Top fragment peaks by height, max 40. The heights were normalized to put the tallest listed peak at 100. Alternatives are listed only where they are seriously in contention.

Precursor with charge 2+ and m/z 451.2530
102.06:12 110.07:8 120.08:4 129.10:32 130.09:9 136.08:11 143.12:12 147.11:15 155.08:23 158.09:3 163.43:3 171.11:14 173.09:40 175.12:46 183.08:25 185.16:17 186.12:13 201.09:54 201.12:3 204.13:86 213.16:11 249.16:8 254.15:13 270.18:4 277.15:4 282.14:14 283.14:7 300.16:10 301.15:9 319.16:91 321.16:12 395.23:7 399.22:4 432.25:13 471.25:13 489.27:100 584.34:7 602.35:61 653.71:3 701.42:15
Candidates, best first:
#1 EAGLVIDGK, 99%
Modified residues: none; Molecular formula: C39H68N10O14; Theoretical neutral mass: 900.4916 Da; Mass error: -0.2 ppm; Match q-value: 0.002; Measured neutral mass: 900.491 Da; Peptide ends: one end was not made by the enzyme; Residues whose order the peaks leave open: E1-A2, G3-V5
What each peak is: 102.06 [a1], 129.10 [y1-H2O], 130.09 [y1-NH3], 143.12 [int(GL-CO)], 147.11 [y1], 171.11 [int(GL)], 173.09 [a2], 183.08 [b2-H2O], 185.16 [int(LV-CO)], 186.12 [y2-H2O], 201.09 [b2], 204.13 [y2], 213.16 [int(LV)], 270.18 [int(GLV)], 301.15 [y3-H2O], 319.16 [y3], 432.25 [y4], 701.42 [y7]

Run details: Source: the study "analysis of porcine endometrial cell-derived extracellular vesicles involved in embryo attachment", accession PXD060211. The sample material stems from Sus scrofa domesticus. Sample details: strain: primary endometrial cells; material: extracellular vesicles from cell culture medium; medium: DMEM without fetal bovine serum. Peptides were produced with trypsin as the protease. The peptides were measured on Q Exactive.